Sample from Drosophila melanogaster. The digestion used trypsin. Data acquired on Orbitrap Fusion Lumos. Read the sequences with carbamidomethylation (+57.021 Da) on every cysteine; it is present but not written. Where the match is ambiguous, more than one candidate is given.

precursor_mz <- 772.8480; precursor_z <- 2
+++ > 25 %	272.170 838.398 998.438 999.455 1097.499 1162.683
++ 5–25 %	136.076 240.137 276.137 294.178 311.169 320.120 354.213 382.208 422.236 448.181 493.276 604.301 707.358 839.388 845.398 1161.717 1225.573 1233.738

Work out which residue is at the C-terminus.
Lysine, K.

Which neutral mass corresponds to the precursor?
The m/z less the proton mass (1.00728), all multiplied by 2, is 1543.681 Da.

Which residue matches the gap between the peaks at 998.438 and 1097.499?
The gap comes to 99.061. The residue that fits is valine (V), residue mass 99.068.

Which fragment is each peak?
- 294.178: y2
- 422.236: y3
- 493.276: y4
- 707.358: y6
- 838.398: y7
- 998.438: y8
- 1097.499: y9
- 1225.573: y10
- 320.120: b3
- 448.181: b4

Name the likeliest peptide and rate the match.
DGFQVCMDVAQFK (0.99)

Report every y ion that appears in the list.
y2, y3, y4, y6, y7, y8, y9 and y10.

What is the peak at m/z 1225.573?
Ion y10 is the peak at m/z 1225.573: the last 10 residues (QVCMDVAQFK), charge 1+.